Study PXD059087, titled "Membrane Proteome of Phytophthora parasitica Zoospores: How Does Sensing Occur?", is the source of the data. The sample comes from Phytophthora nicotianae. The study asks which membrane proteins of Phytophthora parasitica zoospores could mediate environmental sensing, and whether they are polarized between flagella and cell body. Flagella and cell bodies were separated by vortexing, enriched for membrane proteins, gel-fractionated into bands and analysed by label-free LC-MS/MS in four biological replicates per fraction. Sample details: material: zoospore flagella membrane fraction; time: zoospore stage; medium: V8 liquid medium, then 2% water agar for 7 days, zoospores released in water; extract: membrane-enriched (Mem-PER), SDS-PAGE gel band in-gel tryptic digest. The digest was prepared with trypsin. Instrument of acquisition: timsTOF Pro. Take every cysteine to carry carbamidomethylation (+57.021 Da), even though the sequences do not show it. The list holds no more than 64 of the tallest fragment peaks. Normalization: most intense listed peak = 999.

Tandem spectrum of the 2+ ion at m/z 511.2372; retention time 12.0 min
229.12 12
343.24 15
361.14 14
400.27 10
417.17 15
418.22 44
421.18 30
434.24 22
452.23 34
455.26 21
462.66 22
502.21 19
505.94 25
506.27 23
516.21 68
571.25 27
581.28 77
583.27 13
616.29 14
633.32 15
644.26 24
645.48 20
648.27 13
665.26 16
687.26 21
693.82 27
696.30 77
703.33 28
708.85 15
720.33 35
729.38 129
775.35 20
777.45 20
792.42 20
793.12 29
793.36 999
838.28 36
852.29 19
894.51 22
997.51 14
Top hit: EVPDM[Oxidation]GVMK
Conf.: 0.80
Other contenders: EVPDMGVM[Oxidation]K, 0.10
Too few site-determining ions to place the modification firmly.
Protein match: Secreted protein (AM587_10004158, W2K8J4) | Position in protein: 73-81
Ions assigned for the leading candidate: 434.24 -> y4 | 581.28 -> y5 | 696.30 -> y6 | 793.36 -> y7 | 229.12 -> b2 | 775.35 -> y7-H2O | 516.21 -> internal PDM[Oxidation]GV